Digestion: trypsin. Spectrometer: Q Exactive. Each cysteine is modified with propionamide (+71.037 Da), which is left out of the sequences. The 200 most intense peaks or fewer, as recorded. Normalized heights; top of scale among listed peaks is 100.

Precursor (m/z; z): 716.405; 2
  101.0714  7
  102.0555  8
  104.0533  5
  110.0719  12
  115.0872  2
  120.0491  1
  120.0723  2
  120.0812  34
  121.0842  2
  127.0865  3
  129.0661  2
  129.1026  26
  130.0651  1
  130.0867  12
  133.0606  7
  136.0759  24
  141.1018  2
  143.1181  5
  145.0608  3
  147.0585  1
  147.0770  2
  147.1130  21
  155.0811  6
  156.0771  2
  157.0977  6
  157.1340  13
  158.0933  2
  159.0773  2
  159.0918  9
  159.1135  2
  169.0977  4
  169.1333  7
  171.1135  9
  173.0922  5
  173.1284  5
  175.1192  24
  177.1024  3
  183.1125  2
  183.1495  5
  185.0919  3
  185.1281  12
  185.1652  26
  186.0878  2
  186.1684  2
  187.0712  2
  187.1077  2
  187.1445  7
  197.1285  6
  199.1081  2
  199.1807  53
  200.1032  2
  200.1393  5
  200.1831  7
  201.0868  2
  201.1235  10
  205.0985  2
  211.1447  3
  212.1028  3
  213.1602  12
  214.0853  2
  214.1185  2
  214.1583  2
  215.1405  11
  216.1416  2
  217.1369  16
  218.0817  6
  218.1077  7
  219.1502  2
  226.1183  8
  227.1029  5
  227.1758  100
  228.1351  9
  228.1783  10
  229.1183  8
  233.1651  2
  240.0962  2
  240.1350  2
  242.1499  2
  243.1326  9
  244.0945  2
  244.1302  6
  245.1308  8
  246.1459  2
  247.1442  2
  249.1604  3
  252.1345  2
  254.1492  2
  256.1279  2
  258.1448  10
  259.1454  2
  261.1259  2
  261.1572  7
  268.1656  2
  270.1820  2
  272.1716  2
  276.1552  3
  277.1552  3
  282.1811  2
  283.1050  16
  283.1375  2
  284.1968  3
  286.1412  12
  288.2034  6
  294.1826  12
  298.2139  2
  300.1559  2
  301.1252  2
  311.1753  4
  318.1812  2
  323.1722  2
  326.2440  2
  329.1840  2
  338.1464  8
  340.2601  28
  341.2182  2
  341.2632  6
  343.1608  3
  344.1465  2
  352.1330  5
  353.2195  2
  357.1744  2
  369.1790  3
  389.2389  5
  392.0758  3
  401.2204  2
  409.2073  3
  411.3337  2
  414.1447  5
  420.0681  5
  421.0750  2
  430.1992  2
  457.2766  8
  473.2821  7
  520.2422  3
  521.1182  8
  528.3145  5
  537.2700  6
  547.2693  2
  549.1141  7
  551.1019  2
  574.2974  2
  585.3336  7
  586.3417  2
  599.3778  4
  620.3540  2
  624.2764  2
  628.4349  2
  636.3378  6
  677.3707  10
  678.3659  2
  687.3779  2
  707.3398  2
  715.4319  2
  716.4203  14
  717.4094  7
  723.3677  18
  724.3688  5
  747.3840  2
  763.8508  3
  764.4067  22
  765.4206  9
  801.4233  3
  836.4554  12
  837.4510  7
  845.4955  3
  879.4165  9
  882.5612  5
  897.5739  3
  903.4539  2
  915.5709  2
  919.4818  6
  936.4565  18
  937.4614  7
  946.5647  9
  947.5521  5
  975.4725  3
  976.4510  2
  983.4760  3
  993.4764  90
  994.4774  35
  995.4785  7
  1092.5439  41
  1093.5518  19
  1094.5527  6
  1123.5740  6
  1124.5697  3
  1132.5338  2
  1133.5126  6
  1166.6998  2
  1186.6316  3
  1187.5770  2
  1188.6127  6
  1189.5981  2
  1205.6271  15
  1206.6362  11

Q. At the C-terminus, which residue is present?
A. The residue is arginine (R).

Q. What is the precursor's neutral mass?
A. 1430.795 Da, i.e. (m/z − 1.00728) × 2.

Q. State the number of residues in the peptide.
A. 15 residues.

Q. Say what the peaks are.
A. 101.0714 [internal GA-CO] | 120.0812 [imm(F)] | 121.0842 [imm(F) iso1] | 129.0661 [internal GA] | 129.1026 [internal VG-CO] | 145.0608 [internal SG] | 157.0977 [internal VG] | 157.1340 [internal AI-CO] | 158.0933 [y1-NH3] | 175.1192 [y1] | 177.1024 [internal GF-CO] | 185.1281 [internal AI] | 185.1652 [internal LV-CO] | 186.0878 [internal GGA] | 186.1684 [internal LV-CO iso1] | 199.1807 [a2] | 200.1831 [a2 iso1] | 205.0985 [internal GF] | 213.1602 [internal LV] | 214.1185 [internal VGG] | 227.1758 [b2] | 228.1783 [b2 iso1] | 242.1499 [internal GAI] | 270.1820 [internal LVG] | 288.2034 [y2] | 326.2440 [internal LLV] | 340.2601 [b3] | 341.2632 [b3 iso1] | 473.2821 [y5] | 620.3540 [y6] | 677.3707 [y7] | 747.3840 [y8-NH3] | 764.4067 [y8] | 936.4565 [y10] | 937.4614 [y10 iso1] | 975.4725 [y11-H2O] | 976.4510 [y11-NH3] | 993.4764 [y11] | 994.4774 [y11 iso1] | 995.4785 [y11 iso2] | 1092.5439 [y12] | 1093.5518 [y12 iso1] | 1094.5527 [y12 iso2] | 1188.6127 [y13-NH3] | 1205.6271 [y13] | 1206.6362 [y13 iso1]

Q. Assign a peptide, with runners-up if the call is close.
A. LLLVGGDSGFGGAIR
Posterior probability: 99%

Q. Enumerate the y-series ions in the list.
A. y1, y2, y5, y6, y7, y8, y10, y11, y12 and y13.

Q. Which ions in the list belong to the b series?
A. b2 and b3.

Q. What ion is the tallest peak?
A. Peak at m/z 227.1758, assigned b2: the first 2 residues (LL), charge 1+.

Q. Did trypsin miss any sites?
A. It has none.